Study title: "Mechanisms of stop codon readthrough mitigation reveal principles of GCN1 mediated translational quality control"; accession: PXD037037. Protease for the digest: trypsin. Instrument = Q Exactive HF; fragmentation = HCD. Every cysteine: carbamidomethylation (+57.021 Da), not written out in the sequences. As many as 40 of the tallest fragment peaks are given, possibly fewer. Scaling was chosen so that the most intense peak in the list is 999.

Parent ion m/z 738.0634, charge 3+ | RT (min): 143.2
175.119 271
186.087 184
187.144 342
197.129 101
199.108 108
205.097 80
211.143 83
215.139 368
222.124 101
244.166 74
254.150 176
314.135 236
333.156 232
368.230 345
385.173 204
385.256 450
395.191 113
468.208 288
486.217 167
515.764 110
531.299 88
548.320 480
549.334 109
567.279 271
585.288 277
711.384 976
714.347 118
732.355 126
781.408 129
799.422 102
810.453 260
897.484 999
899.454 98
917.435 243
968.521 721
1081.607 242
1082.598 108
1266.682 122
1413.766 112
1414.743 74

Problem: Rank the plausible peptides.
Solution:
1. ITPTDATVFGQLASVYYPLR (high, 99%)

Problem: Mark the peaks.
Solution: y1 (175.12) | internal-GQ (186.09) | a2 (187.14) | b2-18 (197.13) | internal-TP (199.11) | internal-FG (205.10) | internal-PL (211.14) | b2 (215.14) | internal-PTD (314.14) | internal-FGQ (333.16) | y3-17 (368.23) | internal-PTDA (385.17) | y3 (385.26) | internal-PTDAT (486.22) | y4-17 (531.30) | y4 (548.32) | internal-PTDATV (585.29) | y5 (711.38) | b8-18 (781.41) | b8 (799.42) | y6 (810.45) | y7 (897.48) | y8 (968.52) | y9 (1081.61) | y11 (1266.68) | y12 (1413.77)

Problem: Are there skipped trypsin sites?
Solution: No, none.

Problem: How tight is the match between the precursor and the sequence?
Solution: The calculated m/z comes out at 738.0598, for an error of +4.9 ppm.